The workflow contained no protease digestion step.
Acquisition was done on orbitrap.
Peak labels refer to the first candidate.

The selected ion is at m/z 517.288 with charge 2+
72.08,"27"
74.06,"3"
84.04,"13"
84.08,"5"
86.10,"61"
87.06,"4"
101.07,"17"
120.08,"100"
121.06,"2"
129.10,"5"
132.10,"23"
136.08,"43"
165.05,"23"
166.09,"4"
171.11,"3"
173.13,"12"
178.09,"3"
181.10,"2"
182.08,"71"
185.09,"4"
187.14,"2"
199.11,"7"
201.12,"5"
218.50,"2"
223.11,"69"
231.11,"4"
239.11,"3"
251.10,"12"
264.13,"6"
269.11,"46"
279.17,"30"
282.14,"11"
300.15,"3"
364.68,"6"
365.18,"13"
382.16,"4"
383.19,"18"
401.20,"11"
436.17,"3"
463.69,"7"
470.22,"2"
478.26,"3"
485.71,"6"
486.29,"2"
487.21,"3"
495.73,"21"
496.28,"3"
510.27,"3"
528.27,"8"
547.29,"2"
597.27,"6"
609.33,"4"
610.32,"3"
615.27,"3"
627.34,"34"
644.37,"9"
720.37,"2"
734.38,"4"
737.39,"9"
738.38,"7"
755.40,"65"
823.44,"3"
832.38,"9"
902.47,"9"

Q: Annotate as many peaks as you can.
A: 72.08 = Imm-V, 74.06 = Imm-T, 84.04 = Imm-Q-17, 84.08 = Imm-K-17, 86.10 = Imm-L/I, 87.06 = Imm-N, 101.07 = Imm-Q, 120.08 = Imm-F, 132.10 = y1, 279.17 = y2, 510.27 = b5-18, 528.27 = b5, 609.33 = b6-18, 610.32 = b6-17, 627.34 = b6, 737.39 = b7-18, 738.38 = b7-17, 755.40 = b7, 902.47 = b8

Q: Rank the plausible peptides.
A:
1) KPNTSVQFL | 95%

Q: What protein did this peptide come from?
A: Fatty acid synthase (FASN, P49327), residues 193 to 201.